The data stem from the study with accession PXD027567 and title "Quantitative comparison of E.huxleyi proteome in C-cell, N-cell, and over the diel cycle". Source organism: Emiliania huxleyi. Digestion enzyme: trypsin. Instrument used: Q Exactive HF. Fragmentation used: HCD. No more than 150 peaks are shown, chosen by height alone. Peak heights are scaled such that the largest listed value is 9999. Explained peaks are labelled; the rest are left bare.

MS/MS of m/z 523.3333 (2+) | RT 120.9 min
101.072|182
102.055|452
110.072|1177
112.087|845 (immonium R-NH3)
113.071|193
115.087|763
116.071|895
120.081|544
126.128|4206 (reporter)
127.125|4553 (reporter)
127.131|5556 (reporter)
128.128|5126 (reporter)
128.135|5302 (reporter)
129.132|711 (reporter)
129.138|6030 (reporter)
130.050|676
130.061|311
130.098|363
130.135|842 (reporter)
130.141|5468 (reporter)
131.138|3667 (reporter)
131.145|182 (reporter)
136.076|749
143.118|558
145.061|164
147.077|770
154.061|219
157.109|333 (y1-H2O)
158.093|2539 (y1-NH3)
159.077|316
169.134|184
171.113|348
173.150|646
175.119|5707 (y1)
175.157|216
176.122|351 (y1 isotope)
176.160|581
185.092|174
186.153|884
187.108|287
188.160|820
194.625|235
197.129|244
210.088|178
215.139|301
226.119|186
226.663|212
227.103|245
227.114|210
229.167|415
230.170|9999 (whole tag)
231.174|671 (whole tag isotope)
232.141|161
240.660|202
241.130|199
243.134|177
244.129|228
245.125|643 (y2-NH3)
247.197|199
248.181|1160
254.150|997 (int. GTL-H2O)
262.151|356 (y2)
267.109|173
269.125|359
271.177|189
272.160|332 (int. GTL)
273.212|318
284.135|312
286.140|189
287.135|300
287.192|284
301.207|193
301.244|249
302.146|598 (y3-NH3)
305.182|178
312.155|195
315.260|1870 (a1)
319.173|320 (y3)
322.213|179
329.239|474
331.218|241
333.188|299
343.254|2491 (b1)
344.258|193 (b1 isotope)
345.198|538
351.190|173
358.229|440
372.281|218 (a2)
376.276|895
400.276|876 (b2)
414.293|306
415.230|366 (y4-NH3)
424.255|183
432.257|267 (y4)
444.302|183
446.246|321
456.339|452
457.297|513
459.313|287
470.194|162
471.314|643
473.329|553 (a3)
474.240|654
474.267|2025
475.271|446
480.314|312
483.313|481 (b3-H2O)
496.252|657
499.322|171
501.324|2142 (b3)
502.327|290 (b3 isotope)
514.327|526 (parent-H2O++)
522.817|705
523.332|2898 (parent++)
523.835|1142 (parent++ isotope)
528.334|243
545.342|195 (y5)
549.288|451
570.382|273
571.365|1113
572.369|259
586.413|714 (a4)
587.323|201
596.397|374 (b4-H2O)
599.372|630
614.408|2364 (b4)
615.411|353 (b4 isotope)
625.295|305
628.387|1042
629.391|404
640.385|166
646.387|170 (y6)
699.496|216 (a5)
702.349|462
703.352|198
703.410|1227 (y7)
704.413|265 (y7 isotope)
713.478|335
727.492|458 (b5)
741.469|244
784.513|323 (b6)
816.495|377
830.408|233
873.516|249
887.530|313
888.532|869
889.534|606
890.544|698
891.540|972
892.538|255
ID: (+229.16)-IGTLLGSR - 98%
Modifications: a TMT 6/10/11-plex tag on the N-terminus
Formula: C43[13C]4H85N12[15N]O13
Monoisotopic mass: 1044.6494 Da
Mass error: +2.5 ppm
Matched intensity: 67%
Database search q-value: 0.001
Neutral mass: 1044.652 Da
Order taken from the database: none